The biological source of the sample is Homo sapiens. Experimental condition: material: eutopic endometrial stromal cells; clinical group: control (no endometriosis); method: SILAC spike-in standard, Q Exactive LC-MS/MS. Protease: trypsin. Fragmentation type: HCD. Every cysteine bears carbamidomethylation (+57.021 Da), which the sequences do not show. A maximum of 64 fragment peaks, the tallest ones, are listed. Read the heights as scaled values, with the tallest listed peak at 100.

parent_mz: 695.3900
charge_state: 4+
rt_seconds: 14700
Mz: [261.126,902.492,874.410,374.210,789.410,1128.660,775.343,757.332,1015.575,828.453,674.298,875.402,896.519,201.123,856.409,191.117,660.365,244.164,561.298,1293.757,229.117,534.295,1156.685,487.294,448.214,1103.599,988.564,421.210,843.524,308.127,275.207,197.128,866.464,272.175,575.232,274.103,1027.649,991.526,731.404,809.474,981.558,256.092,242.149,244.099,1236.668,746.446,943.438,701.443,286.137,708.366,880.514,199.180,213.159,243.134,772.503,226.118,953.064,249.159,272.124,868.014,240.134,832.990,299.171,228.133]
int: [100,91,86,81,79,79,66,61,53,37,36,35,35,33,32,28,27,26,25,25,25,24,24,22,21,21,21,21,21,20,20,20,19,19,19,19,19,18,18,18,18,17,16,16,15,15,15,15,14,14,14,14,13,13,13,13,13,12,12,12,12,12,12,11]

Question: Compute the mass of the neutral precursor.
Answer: The value is 2777.531 Da, the product of (m/z − 1.00728) and 4.

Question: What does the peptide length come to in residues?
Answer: It has 27 residues.

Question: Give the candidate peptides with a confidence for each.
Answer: SKDDQ(deam)VTVIGAGVTLHEALAAAELLKK
Match probability: 99%
Competing matches: nothing close

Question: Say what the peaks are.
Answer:
internal AGV 228.133
internal IGA 242.149
internal AAE 272.124
y2 275.207
internal IGAG 299.171
b5 575.232
b6 674.298
y6 701.443
b7-H2O 757.332
y7 772.503
b7 775.343
y8 843.524
b8-H2O 856.409
y17 2+ 868.014
b8 874.410
y18 2+ 896.519
y19 2+ 953.064
y10 1027.649
y11 1156.685
y12 1293.757

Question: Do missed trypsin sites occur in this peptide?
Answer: 2, after K2 and K26.

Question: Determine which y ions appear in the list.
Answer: y2, y6, y7, y8, y10, y11, y12, y17, y18 and y19.